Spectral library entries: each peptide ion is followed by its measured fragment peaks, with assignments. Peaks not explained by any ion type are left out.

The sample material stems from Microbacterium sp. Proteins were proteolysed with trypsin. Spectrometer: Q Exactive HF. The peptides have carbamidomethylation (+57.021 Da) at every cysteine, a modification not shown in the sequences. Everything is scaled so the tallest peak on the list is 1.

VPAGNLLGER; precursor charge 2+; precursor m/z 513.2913
#1 [72.081, 0.27] = Imm-V
#2 [86.097, 0.12] = Imm-L/I
#3 [141.102, 0.39] = int(PA-CO)
#4 [169.097, 0.26] = int(PA)
#5 [169.134, 0.30] = a2+
#6 [175.118, 0.14] = y1+
#7 [197.128, 0.13] = b2+
#8 [226.120, 0.09] = int(PAG)
#9 [361.182, 0.12] = y3+
#10 [463.757, 0.59] = y9++
#11 [474.270, 0.12] = y4+
#12 [758.413, 0.74] = y7+
#13 [829.452, 1.00] = y8+
#14 [926.507, 0.33] = y9+
Estimated probability: 99%

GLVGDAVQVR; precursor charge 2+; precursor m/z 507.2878
#1 [72.081, 1.00] = Imm-V
#2 [86.097, 0.33] = Imm-L/I
#3 [143.118, 0.71] = a2+
#4 [157.097, 0.10] = int(VG)
#5 [171.113, 0.57] = b2+
#6 [175.119, 0.33] = y1+
#7 [402.246, 0.11] = y3+
#8 [501.315, 0.11] = y4+
#9 [572.351, 0.41] = y5+
#10 [687.377, 0.34] = y6+
#11 [744.398, 0.98] = y7+
#12 [843.464, 0.35] = y8+
Estimated probability: 90%